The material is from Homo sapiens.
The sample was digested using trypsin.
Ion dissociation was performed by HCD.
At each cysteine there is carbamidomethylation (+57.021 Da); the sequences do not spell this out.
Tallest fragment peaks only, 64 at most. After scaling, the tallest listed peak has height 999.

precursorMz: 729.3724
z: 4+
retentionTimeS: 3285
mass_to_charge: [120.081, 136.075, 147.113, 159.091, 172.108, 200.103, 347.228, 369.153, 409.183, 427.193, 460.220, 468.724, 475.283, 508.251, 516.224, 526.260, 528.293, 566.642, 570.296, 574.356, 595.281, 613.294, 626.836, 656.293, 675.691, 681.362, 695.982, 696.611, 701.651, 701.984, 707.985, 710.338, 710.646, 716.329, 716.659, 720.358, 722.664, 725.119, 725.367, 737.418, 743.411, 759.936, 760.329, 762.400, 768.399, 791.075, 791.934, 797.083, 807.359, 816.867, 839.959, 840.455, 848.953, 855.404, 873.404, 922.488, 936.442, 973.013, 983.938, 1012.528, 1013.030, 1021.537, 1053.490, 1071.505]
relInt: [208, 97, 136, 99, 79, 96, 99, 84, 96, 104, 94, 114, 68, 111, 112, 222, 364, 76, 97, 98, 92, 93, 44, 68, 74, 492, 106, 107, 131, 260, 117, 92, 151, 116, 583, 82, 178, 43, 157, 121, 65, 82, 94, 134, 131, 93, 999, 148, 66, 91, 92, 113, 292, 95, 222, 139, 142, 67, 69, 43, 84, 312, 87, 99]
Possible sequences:
1. GGPGSAVSPYPTFNPSSDVAALHKAIM[+15.9949]VK (prob. 90%)
PTMs: oxidation on M27 | Molecular formula: C130H204N34O40S | Intensity explained: 56% | From protein: Annexin A1 (ANXA1, P04083) | Protein positions: 30-58 | Taxon: Homo sapiens | Residues the ladder does not order: G1-A6, S16-V28
Fragment ions: 147.113: y1; 743.411: y14(2+); 791.934: y15(2+); 528.293: y15(3+); 848.953: y16(2+); 922.488: y17(2+); 973.013: y18(2+); 1021.537: y19(2+); 681.362: y19(3+); 797.083: y22(3+); 427.193: b6; 526.260: b7; 613.294: b8; 710.338: b9; 873.404: b10; 1071.505: b12; 759.936: y15-CH4SO(2+); 839.959: y16-H2O(2+); 1012.528: y19-H2O(2+); 1013.030: y19-NH3(2+); 409.183: b6-H2O; 508.251: b7-H2O; 595.281: b8-H2O; 855.404: b10-H2O; 1053.490: b12-H2O; 725.119: precursor-NH3(4+); 460.220: internal PTFN; 120.081: Imm-F; 136.075: Imm-Y; 840.455: y16-H2O(2+) M+1